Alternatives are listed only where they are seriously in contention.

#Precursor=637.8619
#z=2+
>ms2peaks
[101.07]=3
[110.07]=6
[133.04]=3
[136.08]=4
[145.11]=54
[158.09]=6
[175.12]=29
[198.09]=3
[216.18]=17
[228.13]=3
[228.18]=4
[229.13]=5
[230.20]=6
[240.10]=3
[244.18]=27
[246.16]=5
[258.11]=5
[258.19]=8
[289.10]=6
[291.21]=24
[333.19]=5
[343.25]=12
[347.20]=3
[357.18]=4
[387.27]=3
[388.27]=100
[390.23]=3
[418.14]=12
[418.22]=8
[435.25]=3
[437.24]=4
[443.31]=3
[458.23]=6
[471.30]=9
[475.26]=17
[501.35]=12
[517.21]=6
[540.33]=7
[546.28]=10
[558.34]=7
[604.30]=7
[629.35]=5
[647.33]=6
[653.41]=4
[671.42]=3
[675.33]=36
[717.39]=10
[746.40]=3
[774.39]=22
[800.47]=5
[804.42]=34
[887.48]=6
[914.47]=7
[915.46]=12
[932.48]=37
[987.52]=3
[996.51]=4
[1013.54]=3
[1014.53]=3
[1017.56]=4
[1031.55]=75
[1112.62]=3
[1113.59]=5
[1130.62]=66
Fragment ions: y1 = 175.12; y2 = 246.16; y3 = 347.20; y4 = 475.26; y5 = 604.30; y6 = 717.39; y7 = 804.42; y8 = 932.48; y9 = 1031.55; b1 = 244.18; b2 = 343.25; b3 = 471.30; b4 = 558.34; b5 = 671.42; b6 = 800.47; y1-NH3 = 158.09; y2-NH3 = 229.13; y4-NH3 = 458.23; y8-H2O = 914.47; y8-NH3 = 915.46; y9-H2O = 1013.54; y9-NH3 = 1014.53; b4-H2O = 540.33; b5-H2O = 653.41; a1 = 216.18; a3 = 443.31; precursor-NH3++ = 629.35; internal VQ = 228.13; internal EQ-H2O = 240.10; internal EQ = 258.11; imm(Q) = 101.07; tag ion = 145.11
Peptide call: [iTRAQ4plex]-VVQSLEQTAR 0.99
Mods: an iTRAQ 4-plex tag on the N-terminus | Calculated monoisotopic mass: 1273.7112 Da | Precursor mass error: -1.5 ppm | Intensity explained: 52% | Protein: Translin (Tsn, Q62348) | Protein positions: 27-36 | Organism: Mus musculus | Observed mass: 1273.709 Da

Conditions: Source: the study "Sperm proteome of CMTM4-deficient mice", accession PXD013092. The sample is from Mus musculus. Conditions of this sample: material: sperm; itraq mix: Cmtm4 knockout and wild type. Proteins were digested with trypsin. Acquisition instrument: Q Exactive.